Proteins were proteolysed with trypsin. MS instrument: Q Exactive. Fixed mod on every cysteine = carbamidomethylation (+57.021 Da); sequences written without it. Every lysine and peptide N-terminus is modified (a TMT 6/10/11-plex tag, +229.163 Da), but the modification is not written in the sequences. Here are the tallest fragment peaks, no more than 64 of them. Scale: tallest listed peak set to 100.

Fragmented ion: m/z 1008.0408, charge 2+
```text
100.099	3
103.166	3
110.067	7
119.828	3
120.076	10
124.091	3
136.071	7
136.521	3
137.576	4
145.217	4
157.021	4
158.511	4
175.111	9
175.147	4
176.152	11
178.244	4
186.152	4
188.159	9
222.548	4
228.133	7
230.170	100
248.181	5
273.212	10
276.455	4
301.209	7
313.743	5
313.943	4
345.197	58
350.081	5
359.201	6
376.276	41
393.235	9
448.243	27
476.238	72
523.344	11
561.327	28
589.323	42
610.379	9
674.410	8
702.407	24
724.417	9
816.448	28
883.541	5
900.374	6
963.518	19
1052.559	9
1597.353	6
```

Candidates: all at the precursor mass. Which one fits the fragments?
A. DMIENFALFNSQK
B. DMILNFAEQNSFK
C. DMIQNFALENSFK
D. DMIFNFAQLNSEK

Answer: B (DMILNFAEQNSFK). Matched fragment ions of the b and y series: 4 for A, 11 for B, 7 for C and 4 for D.

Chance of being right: 99%
Peak labels:
| m/z | ion |
|---|---|
| 376.276 | y1 +K |
| 523.344 | y2 +F |
| 610.379 | y3 +S |
| 724.417 | y4 +N |
| 1052.559 | y7 +AEQ |
| 345.197 | b1 +D |
| 476.238 | b2 +M |
| 589.323 | b3 +I |
| 702.407 | b4 +L |
| 816.448 | b5 +N |
| 963.518 | b6 +F |
| 448.243 | a2 |
| 561.327 | a3 |
| 674.410 | a4 |
| 228.133 | internal-LN |
| 230.170 | intact tag |